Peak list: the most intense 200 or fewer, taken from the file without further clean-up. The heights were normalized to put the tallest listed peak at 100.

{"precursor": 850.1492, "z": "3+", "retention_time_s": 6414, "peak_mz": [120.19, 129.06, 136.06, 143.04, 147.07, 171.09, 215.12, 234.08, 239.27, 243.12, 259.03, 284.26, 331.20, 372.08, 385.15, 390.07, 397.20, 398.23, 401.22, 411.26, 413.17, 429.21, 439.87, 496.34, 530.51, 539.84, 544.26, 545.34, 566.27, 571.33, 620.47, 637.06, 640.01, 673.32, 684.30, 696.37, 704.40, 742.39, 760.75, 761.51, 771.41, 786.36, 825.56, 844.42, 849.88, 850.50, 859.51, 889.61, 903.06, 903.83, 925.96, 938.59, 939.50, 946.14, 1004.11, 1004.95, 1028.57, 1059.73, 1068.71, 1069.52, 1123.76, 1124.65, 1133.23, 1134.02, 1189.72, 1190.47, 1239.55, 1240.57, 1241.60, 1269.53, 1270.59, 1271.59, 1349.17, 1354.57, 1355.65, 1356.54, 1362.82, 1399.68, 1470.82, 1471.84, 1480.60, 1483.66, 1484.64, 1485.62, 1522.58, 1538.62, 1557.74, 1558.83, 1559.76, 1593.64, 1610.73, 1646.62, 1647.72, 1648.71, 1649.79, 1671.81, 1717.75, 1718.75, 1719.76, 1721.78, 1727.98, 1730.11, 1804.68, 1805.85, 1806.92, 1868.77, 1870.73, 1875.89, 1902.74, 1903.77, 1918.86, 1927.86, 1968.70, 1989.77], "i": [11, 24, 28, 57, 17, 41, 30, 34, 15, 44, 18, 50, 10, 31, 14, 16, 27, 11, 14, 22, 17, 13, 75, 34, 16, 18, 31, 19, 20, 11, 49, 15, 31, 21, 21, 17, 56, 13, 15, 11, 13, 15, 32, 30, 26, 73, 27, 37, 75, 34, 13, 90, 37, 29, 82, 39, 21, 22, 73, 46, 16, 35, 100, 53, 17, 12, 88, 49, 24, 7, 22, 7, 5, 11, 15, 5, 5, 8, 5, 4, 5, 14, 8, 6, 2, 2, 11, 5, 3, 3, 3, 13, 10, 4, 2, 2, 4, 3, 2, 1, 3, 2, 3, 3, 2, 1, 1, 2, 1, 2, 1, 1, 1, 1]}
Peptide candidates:
1. TRAEILHGISAEELEQLITLIAK | very high, 99%
Modified residues: none; Monoisotopic mass: 2547.4272 Da; Error: -0.6 ppm; Cleavages seen: 15 of 22; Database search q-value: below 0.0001; Measured neutral mass: 2547.426 Da; Residues the ladder does not order: T1-I5, I18-L20, I21-A22
Interpreted peaks: 129.06: y1-H2O, 147.07: y1, 331.20: y3, 411.26: b7²⁺, 439.87: b8²⁺, 496.34: b9²⁺, 539.84: b10²⁺, 566.27: b11-H2O²⁺, 571.33: b5, 640.01: b12²⁺, 684.30: b6, 704.40: b13²⁺, 760.75: b14²⁺, 771.41: y7, 825.56: b15²⁺, 844.42: prec-H2O³⁺, 889.61: b16²⁺, 946.14: b17²⁺, 1028.57: y9, 1123.76: y10-H2O, 1270.59: y11, 1271.59: y11 isotope, 1399.68: y12, 1470.82: y13, 1471.84: y13 isotope, 1557.74: y14, 1558.83: y14 isotope, 1727.98: y16

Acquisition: Peptides were produced with trypsin as the protease. Instrument: Orbitrap Fusion, HCD. Fragment tolerance: 0.5 m/z.